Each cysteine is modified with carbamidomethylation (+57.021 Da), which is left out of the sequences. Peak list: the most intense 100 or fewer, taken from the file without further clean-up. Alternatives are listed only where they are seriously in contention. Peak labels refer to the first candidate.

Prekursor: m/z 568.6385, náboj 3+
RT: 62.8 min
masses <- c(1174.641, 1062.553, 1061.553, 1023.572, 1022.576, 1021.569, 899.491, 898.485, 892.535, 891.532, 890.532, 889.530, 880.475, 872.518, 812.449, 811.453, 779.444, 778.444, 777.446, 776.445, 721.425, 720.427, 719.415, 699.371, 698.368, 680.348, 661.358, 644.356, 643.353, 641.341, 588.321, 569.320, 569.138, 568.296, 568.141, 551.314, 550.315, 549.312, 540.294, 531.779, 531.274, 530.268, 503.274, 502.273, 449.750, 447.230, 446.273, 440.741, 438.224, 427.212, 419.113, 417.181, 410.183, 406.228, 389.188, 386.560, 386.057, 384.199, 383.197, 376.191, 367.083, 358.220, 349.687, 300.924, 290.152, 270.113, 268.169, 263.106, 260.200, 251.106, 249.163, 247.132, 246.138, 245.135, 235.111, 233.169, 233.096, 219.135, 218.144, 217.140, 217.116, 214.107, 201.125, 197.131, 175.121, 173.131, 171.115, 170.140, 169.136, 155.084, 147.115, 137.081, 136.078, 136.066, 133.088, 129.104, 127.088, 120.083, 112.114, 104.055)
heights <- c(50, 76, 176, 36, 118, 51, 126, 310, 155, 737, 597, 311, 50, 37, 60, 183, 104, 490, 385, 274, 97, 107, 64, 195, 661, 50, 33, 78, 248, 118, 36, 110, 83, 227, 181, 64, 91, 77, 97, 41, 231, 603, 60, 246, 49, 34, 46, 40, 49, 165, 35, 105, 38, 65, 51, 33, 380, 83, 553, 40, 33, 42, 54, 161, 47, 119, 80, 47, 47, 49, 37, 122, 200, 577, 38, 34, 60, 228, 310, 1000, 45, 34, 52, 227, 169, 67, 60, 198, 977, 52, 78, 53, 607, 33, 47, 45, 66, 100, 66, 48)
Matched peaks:
a1	112.11
imm F	120.08
imm Y	136.08
imm Y isotope	137.08
a2	169.14
a2 isotope	170.14
internal LG	171.12
internal SL-CO	173.13
y1	175.12
b2	197.13
internal SL	201.13
y3^2+	214.11
internal YS-H2O	233.10
internal DF-CO	235.11
internal YS	251.11
internal DF	263.11
b3	268.17
y2	290.15
y6^2+	349.69
internal DFL	376.19
b4	383.20
b4 isotope	384.20
y7^2+	406.23
y3-NH3	410.18
y3	427.21
y8-H2O^2+	440.74
internal ADFL	447.23
y8^2+	449.75
a5	502.27
a5 isotope	503.27
b5	530.27
b5 isotope	531.27
y4	540.29
y5	641.34
b6	643.35
b6 isotope	644.36
y11^2+	661.36
y6	698.37
y6 isotope	699.37
y7	811.45
y7 isotope	812.45
y8-H2O	880.48
y8	898.49
y8 isotope	899.49
y9	1061.55
y9 isotope	1062.55
y10	1174.64
Candidate: (+26)-IGADFLYSLGTLHDR, 90%
PTMs: an acetaldehyde adduct on the N-terminus
Calculated monoisotopic mass: 1702.8679 Da
Precursor error: +15.1 ppm
Share of listed intensity explained: 47%
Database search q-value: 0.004
Protein's organism: Brochothrix thermosphacta
Order not fixed by the main ion series: I1-G2

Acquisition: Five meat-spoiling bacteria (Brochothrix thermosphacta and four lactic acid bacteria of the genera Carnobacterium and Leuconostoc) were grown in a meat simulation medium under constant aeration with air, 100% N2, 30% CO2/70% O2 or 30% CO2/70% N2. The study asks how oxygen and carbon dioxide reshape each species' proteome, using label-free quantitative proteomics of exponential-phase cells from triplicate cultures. Conditions of this sample: material: bacterial cells; medium: meat simulation medium; time: exponential growth phase. The sample was digested using trypsin. Which instrument and fragmentation? Q Exactive HF-X and HCD.